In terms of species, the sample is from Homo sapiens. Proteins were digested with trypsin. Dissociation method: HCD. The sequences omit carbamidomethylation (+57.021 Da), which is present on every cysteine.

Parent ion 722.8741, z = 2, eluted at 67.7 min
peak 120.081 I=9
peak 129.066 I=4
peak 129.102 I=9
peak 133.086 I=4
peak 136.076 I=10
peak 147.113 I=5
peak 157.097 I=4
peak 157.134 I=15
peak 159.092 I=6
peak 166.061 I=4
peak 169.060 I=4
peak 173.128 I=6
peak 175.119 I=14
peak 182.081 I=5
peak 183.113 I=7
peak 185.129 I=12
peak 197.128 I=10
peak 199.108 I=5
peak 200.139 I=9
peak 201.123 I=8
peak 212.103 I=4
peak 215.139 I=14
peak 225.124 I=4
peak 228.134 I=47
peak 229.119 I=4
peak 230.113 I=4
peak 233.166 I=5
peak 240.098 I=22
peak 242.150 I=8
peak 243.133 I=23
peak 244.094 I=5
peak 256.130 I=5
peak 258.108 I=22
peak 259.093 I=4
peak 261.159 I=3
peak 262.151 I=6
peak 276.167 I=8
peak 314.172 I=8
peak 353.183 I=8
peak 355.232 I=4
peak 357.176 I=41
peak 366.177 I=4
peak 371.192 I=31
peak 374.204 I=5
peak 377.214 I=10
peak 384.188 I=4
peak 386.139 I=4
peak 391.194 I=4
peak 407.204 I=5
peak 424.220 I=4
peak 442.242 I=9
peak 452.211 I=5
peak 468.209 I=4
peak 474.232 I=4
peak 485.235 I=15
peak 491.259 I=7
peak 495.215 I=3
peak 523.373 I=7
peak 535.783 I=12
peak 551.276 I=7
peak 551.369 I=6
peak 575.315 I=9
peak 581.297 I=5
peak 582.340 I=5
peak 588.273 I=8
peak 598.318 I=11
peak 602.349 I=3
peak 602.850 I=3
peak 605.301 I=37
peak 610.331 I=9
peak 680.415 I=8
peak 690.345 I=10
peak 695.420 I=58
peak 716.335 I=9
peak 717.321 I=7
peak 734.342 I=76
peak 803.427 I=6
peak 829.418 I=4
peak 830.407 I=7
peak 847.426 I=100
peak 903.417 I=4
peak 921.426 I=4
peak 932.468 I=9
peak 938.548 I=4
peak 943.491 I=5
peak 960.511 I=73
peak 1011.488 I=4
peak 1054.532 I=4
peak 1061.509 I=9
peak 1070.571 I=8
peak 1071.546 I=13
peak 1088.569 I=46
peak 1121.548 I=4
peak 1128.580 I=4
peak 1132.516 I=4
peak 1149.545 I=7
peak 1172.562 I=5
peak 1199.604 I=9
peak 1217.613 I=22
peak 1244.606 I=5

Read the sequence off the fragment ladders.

The 2+ precursor at m/z 722.8741 corresponds to a neutral mass of 1443.734 Da.

Reading the y ions from the C-terminus, with water plus a proton (19.018) as the start:
y1 175.119: +156.101 = R
y2 276.167: +101.048 = T
y3 377.214: +101.047 = T
y4 491.259: +114.045 = N
y5 605.301: +114.042 = N
y6 734.342: +129.041 = E
y7 847.426: +113.084 = L/I
y8 960.511: +113.085 = L/I
y9 1088.569: +128.058 = Q
y10 1217.613: +129.044 = E
Spacing between the final y ion and MH+: 227.13 = tentatively A + R, or L/I + N, or Q + V, order unknown

Reading the b ions from the N-terminus, with a proton (1.007) as the start:
b2 228.134: +227.127 = tentatively A + R, or L/I + N, or Q + V, order unknown
b3 357.176: +129.042 = E
b4 485.235: +128.059 = Q
b5 598.318: +113.083 = L/I

Combined: [227.127 Da]EQLLENNTTR. These steps give only the mass of each gap. I and L are not distinguished.

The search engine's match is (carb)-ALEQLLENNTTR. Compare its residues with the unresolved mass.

227.127 Da is (carb)-AL, whose residues add up to 227.127.
The whole peptide comes to 1443.732 Da, against 1443.734 measured.

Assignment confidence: 99%
Peak annotations: 175.119 (y1+) | 200.139 (a2+) | 215.139 (int(LE-CO)) | 225.124 (int(LE-H2O)) | 228.134 (b2+) | 230.113 (int(EQ-CO)) | 240.098 (int(EQ-H2O)) | 242.150 (int(QL)) | 243.133 (int(LE)) | 244.094 (int(EN)) | 258.108 (int(EQ)) | 276.167 (y2+) | 353.183 (int(LEQ-H2O)) | 355.232 (int(QLL)) | 357.176 (b3+) | 371.192 (int(LEQ)) | 377.214 (y3+) | 424.220 (y7++) | 468.209 (b4-NH3+) | 474.232 (y4-NH3+) | 485.235 (b4+) | 491.259 (y4+) | 535.783 (y9-H2O++) | 581.297 (b5-NH3+) | 588.273 (y5-NH3+) | 598.318 (b5+) | 605.301 (y5+) | 716.335 (y6-H2O+) | 717.321 (y6-NH3+) | 734.342 (y6+) | 829.418 (y7-H2O+) | 830.407 (y7-NH3+) | 847.426 (y7+) | 943.491 (y8-NH3+) | 960.511 (y8+) | 1071.546 (y9-NH3+) | 1088.569 (y9+) | 1199.604 (y10-H2O+) | 1217.613 (y10+)